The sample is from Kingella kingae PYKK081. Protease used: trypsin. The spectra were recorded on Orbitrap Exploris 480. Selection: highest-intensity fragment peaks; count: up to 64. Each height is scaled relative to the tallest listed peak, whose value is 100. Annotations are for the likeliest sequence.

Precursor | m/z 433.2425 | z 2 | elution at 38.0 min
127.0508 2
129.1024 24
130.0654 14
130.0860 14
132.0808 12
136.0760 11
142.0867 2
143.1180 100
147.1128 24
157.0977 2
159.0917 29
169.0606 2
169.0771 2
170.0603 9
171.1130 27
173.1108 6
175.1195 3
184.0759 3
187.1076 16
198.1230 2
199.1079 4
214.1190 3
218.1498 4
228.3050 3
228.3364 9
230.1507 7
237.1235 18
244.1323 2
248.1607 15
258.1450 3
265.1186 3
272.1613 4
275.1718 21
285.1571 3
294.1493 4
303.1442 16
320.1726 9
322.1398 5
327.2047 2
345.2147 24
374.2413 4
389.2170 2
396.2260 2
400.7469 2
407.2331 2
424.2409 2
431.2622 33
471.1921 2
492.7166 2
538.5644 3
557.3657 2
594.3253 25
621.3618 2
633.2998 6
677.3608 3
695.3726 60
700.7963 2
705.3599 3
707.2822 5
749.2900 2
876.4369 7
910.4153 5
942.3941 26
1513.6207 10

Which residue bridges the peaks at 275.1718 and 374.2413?
The distance between the peaks is 99.0695, which fits the residue mass of valine (V), 99.0684.

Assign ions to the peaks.
129.10 [y1-H2O], 130.09 [y1-NH3], 136.08 [Y immonium], 143.12 [a2], 147.11 [y1], 157.10 [internal GV], 171.11 [b2], 214.12 [internal GVG], 218.15 [y2], 237.12 [internal TY-CO], 258.15 [y3-NH3], 265.12 [internal TY], 272.16 [b3], 275.17 [y3], 285.16 [internal GVGA], 322.14 [internal TYG], 374.24 [y4], 424.24 [precursor-H2O++], 431.26 [y5], 594.33 [y6], 677.36 [y7-H2O], 695.37 [y7]

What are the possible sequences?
{"GITYGVGAK": "99%"}

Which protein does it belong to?
Opacity protein and related surface antigens (NCTC10529_00437, A0AAX2J1R3), residues 135 to 143.

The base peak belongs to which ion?
The identity of the m/z 143.1180 peak is a2: the first 2 residues (GI), charge 1+, minus CO.